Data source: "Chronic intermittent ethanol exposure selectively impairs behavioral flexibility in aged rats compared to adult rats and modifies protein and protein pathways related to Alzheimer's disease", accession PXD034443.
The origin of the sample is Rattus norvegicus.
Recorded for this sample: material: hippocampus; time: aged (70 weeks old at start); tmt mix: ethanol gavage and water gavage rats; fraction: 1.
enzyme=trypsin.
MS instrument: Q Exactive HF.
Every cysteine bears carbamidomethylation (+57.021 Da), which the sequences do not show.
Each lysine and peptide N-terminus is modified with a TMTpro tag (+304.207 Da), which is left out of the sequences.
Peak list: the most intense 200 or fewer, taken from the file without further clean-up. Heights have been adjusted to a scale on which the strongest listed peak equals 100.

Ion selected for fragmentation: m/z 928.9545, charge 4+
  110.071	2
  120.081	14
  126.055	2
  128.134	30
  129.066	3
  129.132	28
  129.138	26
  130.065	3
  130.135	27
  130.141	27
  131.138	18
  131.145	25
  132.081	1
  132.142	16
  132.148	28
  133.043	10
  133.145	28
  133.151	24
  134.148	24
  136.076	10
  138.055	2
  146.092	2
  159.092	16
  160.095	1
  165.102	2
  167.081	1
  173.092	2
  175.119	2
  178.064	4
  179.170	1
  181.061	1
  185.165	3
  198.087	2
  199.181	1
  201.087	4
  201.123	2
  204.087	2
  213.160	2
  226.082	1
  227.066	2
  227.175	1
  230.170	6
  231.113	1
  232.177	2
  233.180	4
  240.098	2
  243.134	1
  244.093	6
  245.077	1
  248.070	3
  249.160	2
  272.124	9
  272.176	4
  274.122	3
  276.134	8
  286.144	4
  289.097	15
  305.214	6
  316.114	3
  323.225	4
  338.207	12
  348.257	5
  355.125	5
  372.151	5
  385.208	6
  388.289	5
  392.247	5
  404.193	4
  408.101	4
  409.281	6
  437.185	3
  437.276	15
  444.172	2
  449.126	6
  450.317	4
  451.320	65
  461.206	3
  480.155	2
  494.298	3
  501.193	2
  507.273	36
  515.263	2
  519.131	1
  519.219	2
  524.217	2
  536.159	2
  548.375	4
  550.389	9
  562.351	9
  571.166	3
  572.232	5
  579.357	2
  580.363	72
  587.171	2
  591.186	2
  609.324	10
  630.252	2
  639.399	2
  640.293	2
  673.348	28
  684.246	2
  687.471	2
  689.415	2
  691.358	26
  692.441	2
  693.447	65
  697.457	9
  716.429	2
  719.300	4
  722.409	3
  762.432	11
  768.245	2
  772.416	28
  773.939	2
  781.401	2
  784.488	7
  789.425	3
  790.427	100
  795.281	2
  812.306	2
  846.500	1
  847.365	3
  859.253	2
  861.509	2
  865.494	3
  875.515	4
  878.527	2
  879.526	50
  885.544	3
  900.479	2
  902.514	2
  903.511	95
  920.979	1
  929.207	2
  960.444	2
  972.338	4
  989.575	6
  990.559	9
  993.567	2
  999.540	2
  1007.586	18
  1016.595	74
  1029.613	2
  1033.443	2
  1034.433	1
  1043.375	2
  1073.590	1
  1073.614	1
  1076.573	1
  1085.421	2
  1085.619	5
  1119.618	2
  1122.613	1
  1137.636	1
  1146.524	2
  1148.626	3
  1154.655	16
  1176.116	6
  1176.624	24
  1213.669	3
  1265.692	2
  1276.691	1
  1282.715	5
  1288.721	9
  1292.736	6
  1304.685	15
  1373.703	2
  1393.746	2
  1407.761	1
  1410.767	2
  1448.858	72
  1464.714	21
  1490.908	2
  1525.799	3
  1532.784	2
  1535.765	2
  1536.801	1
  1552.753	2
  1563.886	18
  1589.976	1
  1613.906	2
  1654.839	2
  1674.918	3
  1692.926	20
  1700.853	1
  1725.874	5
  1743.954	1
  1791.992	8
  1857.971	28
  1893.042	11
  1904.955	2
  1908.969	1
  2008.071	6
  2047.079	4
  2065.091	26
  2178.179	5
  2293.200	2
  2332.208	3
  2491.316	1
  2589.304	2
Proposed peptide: SDPSVLLCQCSCYIAEDQQFQWLEK
Est. probability: 0.99
PTMs: only the fixed ones
Monoisotopic mass: 3711.7868 Da
Explained intensity: 70%
Bond coverage: 20 of 24
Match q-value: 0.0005
Observed mass: 3711.789 Da
Order not shown by the fragments: P3-S4, S11-I14
Fragment matches:
- 120.08: imm F
- 128.13: reporter ion
- 129.13: reporter ion
- 129.14: reporter ion
- 130.14: reporter ion
- 130.14: reporter ion
- 131.14: reporter ion
- 131.15: reporter ion
- 132.14: reporter ion
- 132.15: reporter ion
- 133.04: imm C(cam)
- 133.15: reporter ion
- 133.15: reporter ion
- 134.15: reporter ion
- 136.08: imm Y
- 159.09: imm W
- 160.10: imm W isotope
- 173.09: internal AE-CO
- 185.17: internal VL-CO
- 199.18: internal LL-CO
- 201.09: internal AE
- 213.16: internal VL
- 227.07: internal ED-H2O
- 227.18: internal LL
- 243.13: internal LE
- 244.09: internal DQ
- 245.08: internal ED
- 248.07: internal CS
- 274.12: internal LC
- 276.13: internal QF
- 289.10: internal CQ
- 305.21: cleaved tag
- 316.11: internal AED
- 372.15: internal DQQ
- 392.25: b1
- 404.19: internal QQF
- 408.10: internal CSC
- 437.19: internal CYI
- 444.17: internal AEDQ
- 449.13: internal CQC
- 451.32: y1
- 501.19: internal EDQQ
- 507.27: b2
- 515.26: internal LLCQ
- 519.22: internal DQQF
- 524.22: internal SCYI
- 536.16: internal CQCS
- 562.35: y2-H2O
- 571.17: internal CSCY
- 580.36: y2
- 673.35: b4-H2O
- 691.36: b4
- 693.45: y3
- 762.43: a5
- 772.42: b5-H2O
- 790.43: b5
- 861.51: y4-H2O
- 875.52: a6
- 879.53: y4
- 903.51: b6
- 989.58: y5-H2O
- 990.56: y5-NH3
- 1007.59: y5
- 1016.60: b7
- 1137.64: y6-NH3
- 1148.63: a8
- 1154.66: y6
- 1176.62: b8
- 1265.69: y7-NH3
- 1276.69: a9
- 1282.72: y7
- 1304.69: b9
- 1393.75: y8-NH3
- 1410.77: y8
- 1464.71: b10
- 1525.80: y9
- 1654.84: y10
- 1725.87: y11